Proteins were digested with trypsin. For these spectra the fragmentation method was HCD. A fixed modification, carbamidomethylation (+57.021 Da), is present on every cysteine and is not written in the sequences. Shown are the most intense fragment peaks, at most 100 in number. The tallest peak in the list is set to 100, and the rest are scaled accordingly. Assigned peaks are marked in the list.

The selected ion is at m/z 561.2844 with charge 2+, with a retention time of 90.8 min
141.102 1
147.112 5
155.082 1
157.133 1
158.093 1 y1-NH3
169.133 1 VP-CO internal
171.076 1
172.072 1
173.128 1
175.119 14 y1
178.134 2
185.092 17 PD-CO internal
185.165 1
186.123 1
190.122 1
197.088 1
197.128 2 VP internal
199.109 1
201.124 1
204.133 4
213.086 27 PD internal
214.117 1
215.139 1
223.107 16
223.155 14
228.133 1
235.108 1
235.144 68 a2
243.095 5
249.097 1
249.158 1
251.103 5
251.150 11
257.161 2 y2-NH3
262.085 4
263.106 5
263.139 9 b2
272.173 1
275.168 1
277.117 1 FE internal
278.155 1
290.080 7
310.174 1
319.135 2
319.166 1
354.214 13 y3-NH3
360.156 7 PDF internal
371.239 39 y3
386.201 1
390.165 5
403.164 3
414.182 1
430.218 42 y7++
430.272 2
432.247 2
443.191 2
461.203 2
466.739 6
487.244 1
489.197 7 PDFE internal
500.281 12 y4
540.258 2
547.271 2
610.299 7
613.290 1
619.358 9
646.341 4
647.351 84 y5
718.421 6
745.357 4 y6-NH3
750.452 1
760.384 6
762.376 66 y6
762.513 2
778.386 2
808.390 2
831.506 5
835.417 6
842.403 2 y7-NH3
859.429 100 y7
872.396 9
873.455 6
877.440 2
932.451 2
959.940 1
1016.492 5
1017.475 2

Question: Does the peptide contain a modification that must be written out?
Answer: Negative.

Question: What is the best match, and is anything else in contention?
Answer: YVPDFEPVR (0.99)